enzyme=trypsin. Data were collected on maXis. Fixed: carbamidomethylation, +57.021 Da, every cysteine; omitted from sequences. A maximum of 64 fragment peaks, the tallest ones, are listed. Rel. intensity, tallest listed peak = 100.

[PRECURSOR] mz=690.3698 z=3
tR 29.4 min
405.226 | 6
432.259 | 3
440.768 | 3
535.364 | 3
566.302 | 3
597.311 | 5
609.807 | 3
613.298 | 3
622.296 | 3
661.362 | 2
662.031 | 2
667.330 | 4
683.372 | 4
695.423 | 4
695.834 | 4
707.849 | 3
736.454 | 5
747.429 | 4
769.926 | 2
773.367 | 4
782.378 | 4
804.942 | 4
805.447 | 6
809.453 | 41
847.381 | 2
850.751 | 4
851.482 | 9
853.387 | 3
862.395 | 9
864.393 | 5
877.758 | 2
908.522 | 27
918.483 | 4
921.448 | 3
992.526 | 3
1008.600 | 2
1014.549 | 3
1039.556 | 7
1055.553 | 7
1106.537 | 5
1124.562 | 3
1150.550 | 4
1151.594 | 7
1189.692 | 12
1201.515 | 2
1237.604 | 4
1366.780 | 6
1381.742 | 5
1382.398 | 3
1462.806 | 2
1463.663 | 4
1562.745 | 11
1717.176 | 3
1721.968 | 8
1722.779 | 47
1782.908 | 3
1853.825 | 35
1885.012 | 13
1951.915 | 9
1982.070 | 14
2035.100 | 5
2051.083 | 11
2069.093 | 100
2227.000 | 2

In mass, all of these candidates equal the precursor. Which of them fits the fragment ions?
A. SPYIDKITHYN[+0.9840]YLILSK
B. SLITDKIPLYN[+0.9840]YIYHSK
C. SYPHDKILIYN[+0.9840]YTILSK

SPYIDKITHYN[+0.9840]YLILSK, listed as A. A count of matched b and y ions gives 14 for A, 2 for B and 3 for C.

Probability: 99%
Annotated peaks:
736.454 y6
851.482 y7
1014.549 y8
1151.594 y9
683.372 y11(2+)
747.429 y12(2+)
804.942 y13(2+)
1721.968 y14
1885.012 y15
1982.070 y16
661.362 y16(3+)
918.483 b8
1055.553 b9
609.807 b10(2+)
667.330 b11(2+)
2069.093 parent
805.447 y13(2+) iso1